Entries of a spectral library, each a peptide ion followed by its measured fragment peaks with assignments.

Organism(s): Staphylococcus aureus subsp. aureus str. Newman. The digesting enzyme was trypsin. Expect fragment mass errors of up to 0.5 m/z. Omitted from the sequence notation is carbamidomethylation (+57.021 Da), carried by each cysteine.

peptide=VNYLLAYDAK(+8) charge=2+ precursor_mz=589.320
214.06 = 23 (b2)
226.16 = 3 (y2)
242.08 = 4
286.23 = 3
332.28 = 4
341.13 = 6 (y3)
374.26 = 5
377.24 = 30 (b3)
387.17 = 18
391.24 = 6
413.28 = 5
425.19 = 6
445.32 = 15
458.94 = 20
462.30 = 11 (a4)
473.37 = 14 (b4-NH3)
482.80 = 13 (y8^2)
487.27 = 15 (y4-NH3)
490.34 = 21 (b4)
504.29 = 41 (y4)
510.34 = 11
534.36 = 18
560.37 = 17
571.23 = 21
572.13 = 22
574.41 = 15
575.40 = 68 (y5)
576.94 = 15
580.12 = 75 (p-H2O^2)
644.51 = 15
647.47 = 13
657.48 = 10 (b6-NH3)
673.51 = 10
674.50 = 17 (b6)
687.45 = 10
688.45 = 100 (y6)
689.63 = 7 (y6 13C)
728.72 = 7
747.80 = 6
770.07 = 9
773.57 = 8
775.50 = 10
785.61 = 6
791.60 = 10
798.37 = 8
800.55 = 7
801.57 = 48 (y7)
837.63 = 8 (b7)
842.18 = 6
851.25 = 9
852.26 = 4
890.07 = 5
890.69 = 10
892.53 = 3
935.69 = 4
936.59 = 39
961.65 = 8
962.60 = 18
963.75 = 11
964.66 = 81 (y8)
965.65 = 3 (y8 13C)
1019.72 = 18
1023.75 = 4
1078.77 = 6 (y9)
Confidence in the match: confident, 99%